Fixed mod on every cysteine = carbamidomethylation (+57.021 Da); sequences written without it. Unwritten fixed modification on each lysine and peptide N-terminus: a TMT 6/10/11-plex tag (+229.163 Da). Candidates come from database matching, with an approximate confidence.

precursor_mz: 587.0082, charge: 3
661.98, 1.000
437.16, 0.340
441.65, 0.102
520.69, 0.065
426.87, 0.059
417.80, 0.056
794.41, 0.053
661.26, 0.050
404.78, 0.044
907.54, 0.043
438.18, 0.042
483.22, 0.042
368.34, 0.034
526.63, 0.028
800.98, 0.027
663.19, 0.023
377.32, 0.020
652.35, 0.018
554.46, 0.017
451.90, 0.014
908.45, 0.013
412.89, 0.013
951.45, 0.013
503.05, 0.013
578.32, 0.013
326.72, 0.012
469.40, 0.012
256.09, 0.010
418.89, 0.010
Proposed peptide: GHEVTVLKPSAY (highly likely)
PTMs: only the fixed ones | Molecular formula: C75[13C]8H133N17[15N]2O22 | Precursor mass error: -3.1 ppm | Cleavages seen: 4 of 11 | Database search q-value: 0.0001 | Observed mass: 1758.003 Da | Cleavage: one end was not made by the enzyme
Identified fragments:
ion	m/z
y4	437.16
y5	794.41
y6	907.54
b5²⁺	377.32
b6²⁺	426.87
b7²⁺	483.22
b8²⁺	661.98
b8³⁺	441.65
b6-H2O²⁺	417.80
y4 iso1	438.18
y6 iso1	908.45

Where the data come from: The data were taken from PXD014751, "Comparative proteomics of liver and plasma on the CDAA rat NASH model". Organism of origin: Rattus norvegicus. Peptides were produced with trypsin as the protease. Instrument and fragmentation method: Orbitrap Fusion Lumos, CID. Fragment m/z values are accurate only to about 0.5.